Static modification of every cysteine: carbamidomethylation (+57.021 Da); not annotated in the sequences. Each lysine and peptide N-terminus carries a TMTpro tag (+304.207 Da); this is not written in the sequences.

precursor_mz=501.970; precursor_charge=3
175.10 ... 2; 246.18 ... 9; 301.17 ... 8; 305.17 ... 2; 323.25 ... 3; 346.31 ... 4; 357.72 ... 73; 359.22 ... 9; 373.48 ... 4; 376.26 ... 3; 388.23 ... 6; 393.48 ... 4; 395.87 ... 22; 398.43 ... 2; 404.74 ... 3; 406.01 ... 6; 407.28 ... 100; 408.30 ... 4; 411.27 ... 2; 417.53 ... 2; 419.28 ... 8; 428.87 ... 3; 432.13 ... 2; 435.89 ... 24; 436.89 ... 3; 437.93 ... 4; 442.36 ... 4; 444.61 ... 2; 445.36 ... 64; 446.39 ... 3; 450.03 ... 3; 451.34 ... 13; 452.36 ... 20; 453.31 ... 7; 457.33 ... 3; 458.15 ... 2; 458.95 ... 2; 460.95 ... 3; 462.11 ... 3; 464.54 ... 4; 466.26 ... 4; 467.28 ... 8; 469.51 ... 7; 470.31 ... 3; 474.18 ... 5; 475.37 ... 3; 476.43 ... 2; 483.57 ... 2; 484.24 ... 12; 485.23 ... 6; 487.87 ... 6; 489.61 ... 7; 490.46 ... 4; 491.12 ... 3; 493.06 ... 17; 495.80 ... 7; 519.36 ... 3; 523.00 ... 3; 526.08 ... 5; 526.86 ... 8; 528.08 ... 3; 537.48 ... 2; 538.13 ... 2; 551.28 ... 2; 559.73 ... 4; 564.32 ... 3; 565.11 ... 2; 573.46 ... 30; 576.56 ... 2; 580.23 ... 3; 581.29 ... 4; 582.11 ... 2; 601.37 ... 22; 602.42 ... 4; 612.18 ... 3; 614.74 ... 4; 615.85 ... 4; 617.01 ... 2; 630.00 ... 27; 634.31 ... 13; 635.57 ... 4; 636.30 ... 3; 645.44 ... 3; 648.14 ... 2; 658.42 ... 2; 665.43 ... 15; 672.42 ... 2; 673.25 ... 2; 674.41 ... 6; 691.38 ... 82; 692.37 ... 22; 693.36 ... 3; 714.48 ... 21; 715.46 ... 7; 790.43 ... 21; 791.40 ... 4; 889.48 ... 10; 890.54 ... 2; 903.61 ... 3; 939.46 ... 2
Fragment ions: 175.10 is y1 +R, 246.18 is y2 +A, 359.22 is y3 +I, 634.31 is y5 +QF, 691.38 is y6 +G, 790.43 is y7 +V, 395.87 is y7^2, 903.61 is y8 +L, 452.36 is y8^2, 376.26 is b1 +A, 601.37 is b3 +PQ, 301.17 is b3^2, 714.48 is b4 +L, 357.72 is b4^2, 407.28 is b5^2 +V, 435.89 is b6^2 +G, 630.00 is b9^2 +QFI, 665.43 is b10^2 +A, 445.36 is a2, 573.46 is b8^2 or a3, 602.42 is b3+i, 692.37 is y6+i, 715.46 is b4+i, 791.40 is y7+i
Proposed sequence: APQLVGQFIAR
Confidence: 99%
Mods: only the fixed ones
Share of listed intensity explained: 66%
Bonds covered: 8 of 10
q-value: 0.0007
Protein match: Programmed cell death protein 4 (PDCD4, Q53EL6)
Position in protein: 257-267
Observed mass: 1502.888 Da
Residues whose order the peaks leave open: P2-Q3, Q7-F8

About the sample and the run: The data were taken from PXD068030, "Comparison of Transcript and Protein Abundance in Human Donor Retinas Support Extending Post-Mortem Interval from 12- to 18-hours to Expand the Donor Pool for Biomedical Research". The analysed material came from Homo sapiens. Protease for the digest: trypsin. Fragmentation by CID; spectra measured on Orbitrap Eclipse. Fragment tolerance: 0.5 m/z.